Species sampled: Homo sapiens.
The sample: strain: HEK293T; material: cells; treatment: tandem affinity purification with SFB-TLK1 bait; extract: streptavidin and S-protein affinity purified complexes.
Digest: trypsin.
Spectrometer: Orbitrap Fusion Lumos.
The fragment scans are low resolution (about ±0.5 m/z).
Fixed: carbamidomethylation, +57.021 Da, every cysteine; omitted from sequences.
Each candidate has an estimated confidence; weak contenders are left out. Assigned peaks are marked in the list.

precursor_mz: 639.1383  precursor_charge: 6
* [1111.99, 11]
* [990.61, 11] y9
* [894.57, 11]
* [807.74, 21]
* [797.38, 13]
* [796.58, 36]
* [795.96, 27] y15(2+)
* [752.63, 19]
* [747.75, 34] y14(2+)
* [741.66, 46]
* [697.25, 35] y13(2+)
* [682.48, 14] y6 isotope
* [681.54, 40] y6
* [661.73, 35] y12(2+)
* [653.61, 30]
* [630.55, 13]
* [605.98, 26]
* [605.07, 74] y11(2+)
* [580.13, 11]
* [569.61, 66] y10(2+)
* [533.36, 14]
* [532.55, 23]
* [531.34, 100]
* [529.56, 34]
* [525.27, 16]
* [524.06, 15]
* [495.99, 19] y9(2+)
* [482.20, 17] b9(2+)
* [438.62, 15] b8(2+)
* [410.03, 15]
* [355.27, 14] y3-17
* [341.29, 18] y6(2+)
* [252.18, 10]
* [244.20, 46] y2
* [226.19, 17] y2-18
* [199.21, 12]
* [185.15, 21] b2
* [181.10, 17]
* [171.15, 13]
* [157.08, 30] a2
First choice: SPQNSHSHSTPSSSVRPNS[+79.9663]PSPTALAFGDHPIVQPK picked at isotope +1, outside chance, 25%; SPQNSHSHSTPSSSVRPNSPS[+79.9663]PTALAFGDHPIVQPK picked at isotope +1, outside chance, 25%; SPQNSHSHST[+79.9663]PSSSVRPNSPSPTALAFGDHPIVQPK picked at isotope +1, outside chance, 10%
Neutral mass: 3828.786 Da (M+1 peak)